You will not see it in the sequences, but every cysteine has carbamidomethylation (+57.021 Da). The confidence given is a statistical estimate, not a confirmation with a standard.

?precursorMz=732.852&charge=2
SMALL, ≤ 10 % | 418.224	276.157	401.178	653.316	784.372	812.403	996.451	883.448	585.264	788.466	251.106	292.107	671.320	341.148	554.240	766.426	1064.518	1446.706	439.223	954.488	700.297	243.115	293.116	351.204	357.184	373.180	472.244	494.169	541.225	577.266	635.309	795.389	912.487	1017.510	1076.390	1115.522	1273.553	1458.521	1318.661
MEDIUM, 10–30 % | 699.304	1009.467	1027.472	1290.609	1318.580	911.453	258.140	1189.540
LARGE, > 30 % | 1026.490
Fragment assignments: y2 at 276.157 | y3 at 439.223 | y4 at 554.240 | y5 at 653.316 | y9 at 1064.518 | b3 at 401.178 | b5 at 585.264 | b6 at 699.304 | b7 at 812.403 | b8 at 911.453 | b9 at 1026.490 | b10 at 1189.540 | b11 at 1318.580 | y2-H2O at 258.140 | y5-H2O at 635.309 | y11-H2O at 1290.609 | b6-H2O 2+ at 341.148 | b9-NH3 at 1009.467 | a3 at 373.180 | int YE at 293.116
ID: RDEPSNIVDYEK
Match probability: 99%
Explained intensity: 63%
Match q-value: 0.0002
Observed mass: 1463.689 Da
Order taken from the database: R1-E3, P4-S5

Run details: The sample analysed here came from Oncorhynchus mykiss. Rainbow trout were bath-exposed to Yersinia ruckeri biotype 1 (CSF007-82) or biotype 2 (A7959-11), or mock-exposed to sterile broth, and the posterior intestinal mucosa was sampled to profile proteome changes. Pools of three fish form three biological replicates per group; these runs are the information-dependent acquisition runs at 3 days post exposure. Conditions of this sample: material: posterior intestinal mucosa; treatment: Yersinia ruckeri biotype 2 (A7959-11) bath exposure; time: 3 days post exposure; extract: FASP tryptic digest. The protease used was trypsin. The peptides were measured on TripleTOF 5600.